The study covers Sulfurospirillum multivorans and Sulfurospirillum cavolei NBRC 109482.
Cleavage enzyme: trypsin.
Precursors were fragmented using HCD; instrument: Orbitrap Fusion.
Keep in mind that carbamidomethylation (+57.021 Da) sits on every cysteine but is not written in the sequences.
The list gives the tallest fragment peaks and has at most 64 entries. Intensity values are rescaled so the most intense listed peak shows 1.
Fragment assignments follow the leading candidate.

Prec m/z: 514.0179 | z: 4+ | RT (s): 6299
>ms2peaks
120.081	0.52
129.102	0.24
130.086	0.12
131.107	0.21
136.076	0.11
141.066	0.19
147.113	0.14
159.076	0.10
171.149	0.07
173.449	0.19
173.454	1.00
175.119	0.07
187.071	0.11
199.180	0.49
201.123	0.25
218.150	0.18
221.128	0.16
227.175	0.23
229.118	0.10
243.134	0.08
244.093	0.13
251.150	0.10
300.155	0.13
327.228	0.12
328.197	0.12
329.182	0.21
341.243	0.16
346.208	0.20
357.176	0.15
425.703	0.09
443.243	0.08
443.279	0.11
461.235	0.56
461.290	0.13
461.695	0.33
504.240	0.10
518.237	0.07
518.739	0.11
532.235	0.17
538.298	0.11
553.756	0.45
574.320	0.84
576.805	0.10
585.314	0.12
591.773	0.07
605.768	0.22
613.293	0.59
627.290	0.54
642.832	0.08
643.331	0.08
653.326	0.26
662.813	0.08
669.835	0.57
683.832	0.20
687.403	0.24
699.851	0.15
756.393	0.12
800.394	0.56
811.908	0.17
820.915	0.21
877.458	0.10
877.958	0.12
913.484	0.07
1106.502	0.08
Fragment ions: 147.11 y1 | 218.15 y2 | 346.21 y3 | 461.24 y4 | 574.32 y5 | 687.40 y6 | 642.83 y11++ | 699.85 y12++ | 756.39 y13++ | 820.92 y14++ | 877.46 y15++ | 187.07 b2 | 300.16 b3 | 1106.50 b10 | 129.10 y1-H2O | 130.09 y1-NH3 | 201.12 y2-NH3 | 328.20 y3-H2O | 329.18 y3-NH3 | 811.91 y14-H2O++ | 159.08 a2 | 357.18 ELN internal | 120.08 imm. F | 643.33 y11++ M+1 | 877.96 y15++ M+1
Best candidate: ADLLELNDIAFLLLDQAK + a calcium ion in place of two protons (+37.947 Da) (site open) (probable, 90%)
Source protein: Chaperone protein HtpG (htpG, A0AA86AMI3) | Protein's organism: Sulfurospirillum multivorans | Observed mass: 2052.042 Da